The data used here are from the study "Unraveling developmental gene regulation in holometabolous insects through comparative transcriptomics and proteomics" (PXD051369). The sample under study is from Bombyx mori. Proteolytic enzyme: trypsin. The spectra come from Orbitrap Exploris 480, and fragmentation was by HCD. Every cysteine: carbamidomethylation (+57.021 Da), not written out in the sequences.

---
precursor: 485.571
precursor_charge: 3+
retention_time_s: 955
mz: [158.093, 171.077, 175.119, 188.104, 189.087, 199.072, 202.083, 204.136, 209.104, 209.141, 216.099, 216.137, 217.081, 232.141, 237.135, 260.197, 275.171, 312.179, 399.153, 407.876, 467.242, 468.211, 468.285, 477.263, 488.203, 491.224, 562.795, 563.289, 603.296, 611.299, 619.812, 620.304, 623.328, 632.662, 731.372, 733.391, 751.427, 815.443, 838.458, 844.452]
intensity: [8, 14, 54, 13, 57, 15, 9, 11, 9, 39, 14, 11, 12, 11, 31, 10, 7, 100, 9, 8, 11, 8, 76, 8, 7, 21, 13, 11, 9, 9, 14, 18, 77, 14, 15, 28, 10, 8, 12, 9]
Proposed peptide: DTNTANSKPVDHR - high
Mods: none
Chemical formula: C58H95N21O23
Intensity explained: 52%
Cleavages seen: 7 of 12
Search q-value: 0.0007
Source protein: 26S proteasome non-ATPase regulatory subunit 5 (A0A8R2APU6)
Position in protein: 369-381
Neutral mass: 1453.691 Da
Order not shown by the fragments: D1-T2, T4-N6, P9-D11
Explained peaks: 175.119 = y1, 312.179 = y2, 623.328 = y5, 751.427 = y6, 838.458 = y7, 562.795 = y10²⁺, 619.812 = y11²⁺, 217.081 = b2, 158.093 = y1-NH3, 611.299 = y11-NH3²⁺, 199.072 = b2-H2O, 189.087 = a2, 188.104 = int(TN-CO), 202.083 = int(NS), 216.099 = int(TN), 216.137 = int(SK)